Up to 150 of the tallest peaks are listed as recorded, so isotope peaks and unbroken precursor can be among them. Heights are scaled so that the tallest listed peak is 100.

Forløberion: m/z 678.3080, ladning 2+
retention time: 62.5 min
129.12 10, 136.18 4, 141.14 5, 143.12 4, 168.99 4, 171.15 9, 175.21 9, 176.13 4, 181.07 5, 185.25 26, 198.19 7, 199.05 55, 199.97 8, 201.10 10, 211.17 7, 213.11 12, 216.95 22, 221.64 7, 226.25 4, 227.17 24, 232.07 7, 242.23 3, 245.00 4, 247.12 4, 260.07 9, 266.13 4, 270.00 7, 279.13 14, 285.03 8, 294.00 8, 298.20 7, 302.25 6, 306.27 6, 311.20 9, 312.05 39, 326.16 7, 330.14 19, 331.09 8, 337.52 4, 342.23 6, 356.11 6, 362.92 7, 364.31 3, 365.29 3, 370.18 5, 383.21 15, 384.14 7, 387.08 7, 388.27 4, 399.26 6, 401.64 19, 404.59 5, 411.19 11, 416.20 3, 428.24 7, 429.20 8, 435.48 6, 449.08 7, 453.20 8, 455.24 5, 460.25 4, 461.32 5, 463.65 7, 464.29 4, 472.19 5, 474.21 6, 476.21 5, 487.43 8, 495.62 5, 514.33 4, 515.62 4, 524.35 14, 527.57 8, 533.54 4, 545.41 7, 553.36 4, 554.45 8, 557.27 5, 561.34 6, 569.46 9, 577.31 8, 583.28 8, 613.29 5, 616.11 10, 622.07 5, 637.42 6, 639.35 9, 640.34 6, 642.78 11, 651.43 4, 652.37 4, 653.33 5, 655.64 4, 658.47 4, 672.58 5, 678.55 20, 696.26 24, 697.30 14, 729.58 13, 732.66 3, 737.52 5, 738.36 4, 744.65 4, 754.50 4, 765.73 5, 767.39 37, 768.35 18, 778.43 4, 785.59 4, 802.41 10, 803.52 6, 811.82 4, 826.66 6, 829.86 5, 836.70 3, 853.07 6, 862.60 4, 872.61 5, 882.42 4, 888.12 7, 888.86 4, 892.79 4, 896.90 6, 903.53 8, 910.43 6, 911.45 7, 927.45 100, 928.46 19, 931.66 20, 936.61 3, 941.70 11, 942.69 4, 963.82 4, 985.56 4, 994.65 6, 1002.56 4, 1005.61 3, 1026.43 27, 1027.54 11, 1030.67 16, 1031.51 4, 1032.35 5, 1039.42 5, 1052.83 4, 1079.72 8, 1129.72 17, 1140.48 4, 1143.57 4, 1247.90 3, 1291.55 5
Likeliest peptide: ESLVC[Carbamidomethyl]AGDAFMR (confident, 99%)
Molecular formula: C56H90N16O19S2 | Monoisotopic mass: 1354.6010 Da | Mass error: +0.4 ppm | Residues whose order the peaks leave open: E1-S2
Identified fragments:
- 175.21: y1
- 199.05: b2-H2O
- 216.95: b2
- 302.25: a3
- 306.27: y2
- 312.05: b3-H2O
- 330.14: b3
- 411.19: b4-H2O
- 429.20: b4
- 453.20: y3
- 524.35: y4
- 639.35: y5
- 696.26: y6
- 697.30: y6 iso1
- 767.39: y7
- 768.35: y7 iso1
- 927.45: y8
- 928.46: y8 iso1
- 1026.43: y9
- 1027.54: y9 iso1
- 1032.35: b10-H2O

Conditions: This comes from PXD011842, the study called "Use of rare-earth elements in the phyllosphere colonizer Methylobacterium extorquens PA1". The sample comes from Methylorubrum extorquens PA1. Experimental condition: strain: PA1; material: bacterial cells. The proteins underwent trypsin digestion. Spectra were recorded on Orbitrap Fusion using HCD fragmentation. The fragment scans are low resolution (about ±0.5 m/z).